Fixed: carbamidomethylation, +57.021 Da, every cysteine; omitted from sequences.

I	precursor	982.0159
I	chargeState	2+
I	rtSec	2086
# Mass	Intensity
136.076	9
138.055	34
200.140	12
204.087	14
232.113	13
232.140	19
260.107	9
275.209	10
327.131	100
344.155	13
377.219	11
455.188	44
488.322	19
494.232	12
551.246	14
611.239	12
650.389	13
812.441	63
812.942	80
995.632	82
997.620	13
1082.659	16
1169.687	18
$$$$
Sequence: [-17.0265]-QLDPGGDQSSPPVTLAAAKK
Confidence: probable, 90%
Alternative assignments: -
PTMs: cyclisation to pyroglutamate on the N-terminus
Elemental formula: C85H139N23O30
Theoretical neutral mass: 1962.0058 Da
Precursor error: +5.8 ppm
Intensity explained: 73%
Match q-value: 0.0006
Protein: Integrin alpha-3 (Itga3, Q62470)
Protein positions: 878-897
Organism: Mus musculus
Observed mass: 1962.017 Da
Peak labels: 275.21 y2; 327.13 int DPGG; 455.19 int PGGDQ; 488.32 y5; 494.23 b5; 551.25 b6; 812.44 y17^2; 812.94 y17^2 isotope; 995.63 y10; 1082.66 y11; 1169.69 y12

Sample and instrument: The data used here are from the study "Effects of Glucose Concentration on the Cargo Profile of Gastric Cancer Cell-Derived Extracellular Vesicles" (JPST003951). Sample from Mus musculus. Experimental condition: strain: GAN-KP gastric cancer cells; material: extracellular vesicles from conditioned medium. Digestion enzyme: trypsin. Which instrument? Q Exactive.